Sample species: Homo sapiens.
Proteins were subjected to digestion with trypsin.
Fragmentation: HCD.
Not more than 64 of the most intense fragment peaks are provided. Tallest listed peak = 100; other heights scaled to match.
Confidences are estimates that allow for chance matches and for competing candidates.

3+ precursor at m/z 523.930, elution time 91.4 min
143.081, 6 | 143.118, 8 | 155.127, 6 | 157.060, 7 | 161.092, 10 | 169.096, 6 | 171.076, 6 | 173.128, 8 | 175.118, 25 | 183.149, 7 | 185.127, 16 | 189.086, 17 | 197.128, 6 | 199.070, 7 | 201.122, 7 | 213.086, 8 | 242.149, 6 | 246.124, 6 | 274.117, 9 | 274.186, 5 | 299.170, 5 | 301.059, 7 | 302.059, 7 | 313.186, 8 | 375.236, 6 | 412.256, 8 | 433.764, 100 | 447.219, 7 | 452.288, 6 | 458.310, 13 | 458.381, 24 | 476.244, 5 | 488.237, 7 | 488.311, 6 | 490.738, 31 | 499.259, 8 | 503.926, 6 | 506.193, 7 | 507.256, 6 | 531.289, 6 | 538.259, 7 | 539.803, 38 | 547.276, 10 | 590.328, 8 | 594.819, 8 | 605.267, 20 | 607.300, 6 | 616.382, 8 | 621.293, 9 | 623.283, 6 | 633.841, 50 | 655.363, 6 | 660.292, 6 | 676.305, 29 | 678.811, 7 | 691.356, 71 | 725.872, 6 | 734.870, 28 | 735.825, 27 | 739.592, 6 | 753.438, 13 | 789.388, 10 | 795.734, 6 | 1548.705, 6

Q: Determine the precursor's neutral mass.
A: 1568.768 Da, i.e. (m/z − 1.00728) × 3.

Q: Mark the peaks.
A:
161.09: a2
171.08: b2-H2O
175.12: y1
189.09: b2
197.13: int(VP)
213.09: int(PD)
433.76: y7++
531.29: y9-NH3++
539.80: y9++
590.33: y10++
633.84: y11++
691.36: y12++
725.87: y13-H2O++
734.87: y13++

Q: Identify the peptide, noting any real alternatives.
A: TSDSTPDPQ[Deamidated]RVPLR
How sure: 0.90